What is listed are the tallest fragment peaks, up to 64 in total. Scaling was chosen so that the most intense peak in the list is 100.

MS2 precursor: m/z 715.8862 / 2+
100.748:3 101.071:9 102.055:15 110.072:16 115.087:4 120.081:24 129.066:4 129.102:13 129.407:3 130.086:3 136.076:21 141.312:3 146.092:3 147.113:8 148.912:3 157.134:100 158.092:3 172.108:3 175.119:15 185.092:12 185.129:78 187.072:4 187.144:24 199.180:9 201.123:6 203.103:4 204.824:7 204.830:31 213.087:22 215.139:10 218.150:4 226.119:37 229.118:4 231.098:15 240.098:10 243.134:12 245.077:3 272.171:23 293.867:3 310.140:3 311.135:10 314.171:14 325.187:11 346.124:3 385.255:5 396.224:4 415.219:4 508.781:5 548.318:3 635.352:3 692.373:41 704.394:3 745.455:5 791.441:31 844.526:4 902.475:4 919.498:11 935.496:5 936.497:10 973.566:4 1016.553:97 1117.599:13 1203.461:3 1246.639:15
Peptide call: AIETPQVGSYIPR
Match confidence: 99%
Theoretical neutral mass: 1429.7565 Da
Precursor error: +0.9 ppm
Share of listed intensity explained: 71%
Backbone bonds with an ion: 11 of 12
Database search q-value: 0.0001
Observed mass: 1429.758 Da
Order not fixed by the main ion series: A1-I2
Explained peaks:
100.748 3 unknown
101.071 9 imm(Q)
102.055 15 imm(E)
110.072 16 unknown
115.087 4 unknown
120.081 24 unknown
129.066 4 unknown
129.102 13 unknown
129.407 3 unknown
130.086 3 unknown
136.076 21 imm(Y)
141.312 3 unknown
146.092 3 unknown
147.113 8 unknown
148.912 3 unknown
157.134 100 a2
158.092 3 y1-NH3
172.108 3 unknown
175.119 15 y1
185.092 12 unknown
185.129 78 b2
187.072 4 unknown
187.144 24 unknown
199.180 9 unknown
201.123 6 unknown
203.103 4 int. ET-CO
204.824 7 unknown
204.830 31 unknown
213.087 22 int. ET-H2O
215.139 10 int. IE-CO
218.150 4 unknown
226.119 37 int. PQ
229.118 4 unknown
231.098 15 int. ET
240.098 10 unknown
243.134 12 int. IE
245.077 3 unknown
272.171 23 y2
293.867 3 unknown
310.140 3 unknown
311.135 10 unknown
314.171 14 b3
325.187 11 int. PQV
346.124 3 unknown
385.255 5 y3
396.224 4 y7++
415.219 4 b4
508.781 5 y9++
548.318 3 y4
635.352 3 y5
692.373 41 y6
704.394 3 unknown
745.455 5 unknown
791.441 31 y7
844.526 4 unknown
902.475 4 y8-NH3
919.498 11 y8
935.496 5 unknown
936.497 10 unknown
973.566 4 unknown
1016.553 97 y9
1117.599 13 y10
1203.461 3 unknown
1246.639 15 y11

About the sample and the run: The digesting enzyme was trypsin. The data come from Q Exactive.